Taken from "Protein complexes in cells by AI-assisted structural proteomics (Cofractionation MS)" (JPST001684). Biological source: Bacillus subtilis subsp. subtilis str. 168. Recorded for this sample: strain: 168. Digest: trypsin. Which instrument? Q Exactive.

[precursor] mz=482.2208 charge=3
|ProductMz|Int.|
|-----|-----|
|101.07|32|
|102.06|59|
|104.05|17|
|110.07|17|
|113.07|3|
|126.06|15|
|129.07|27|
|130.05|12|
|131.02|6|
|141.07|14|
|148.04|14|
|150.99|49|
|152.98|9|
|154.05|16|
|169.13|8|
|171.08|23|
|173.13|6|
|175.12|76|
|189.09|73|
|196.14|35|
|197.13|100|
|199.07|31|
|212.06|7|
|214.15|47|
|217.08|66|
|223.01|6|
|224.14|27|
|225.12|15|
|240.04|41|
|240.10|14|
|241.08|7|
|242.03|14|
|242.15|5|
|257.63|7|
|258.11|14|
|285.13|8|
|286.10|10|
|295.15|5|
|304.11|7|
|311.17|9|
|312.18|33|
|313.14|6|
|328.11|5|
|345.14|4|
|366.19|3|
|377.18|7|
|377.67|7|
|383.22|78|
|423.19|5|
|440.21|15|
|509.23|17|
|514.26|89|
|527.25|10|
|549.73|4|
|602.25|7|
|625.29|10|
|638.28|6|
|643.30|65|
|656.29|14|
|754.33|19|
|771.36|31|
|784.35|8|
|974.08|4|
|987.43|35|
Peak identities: 175.12 y_1 +R, 312.18 y_2 +H, 383.22 y_3 +A, 514.26 y_4 +M, 257.63 y_4++, 643.30 y_5 +E, 771.36 y_6 +Q, 987.43 y_8 +SE, 602.25 y_10++ +SE, 242.15 b_2 +QL, 295.15 y_2-NH3, 366.19 y_3-NH3, 625.29 y_5-H2O, 313.14 y_5-H2O++, 754.33 y_6-NH3, 377.18 y_6-H2O++, 377.67 y_6-NH3++, 549.73 y_9-H2O++, 224.14 b_2-H2O, 225.12 b_2-NH3, 311.17 b_3-H2O, 440.21 b_4-H2O, 527.25 b_5-H2O, 656.29 b_6-H2O, 784.35 b_7-H2O, 101.07 a_1, 214.15 a_2, 189.09 int SE-CO, 199.07 int SE-H2O, 217.08 int SE, 240.10 int EQ-H2O, 258.11 int EQ, 286.10 int SES-H2O, 304.11 int SES, 345.14 int SEQ, 102.06 immonium E, 104.05 immonium M, 110.07 immonium H
Matches:
#1 QLSESEQEMAHR | firm
PTMs: none | Molecular formula: C57H93N19O23S | Theoretical neutral mass: 1443.6412 Da | Precursor mass error: -0.5 ppm | Intensity explained: 68% | Cleavages seen: 8 of 11 | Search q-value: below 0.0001 | Organism: Bacillus subtilis | Neutral mass: 1443.641 Da | Order taken from the database: Q1-L2, S3-E4, S5-E6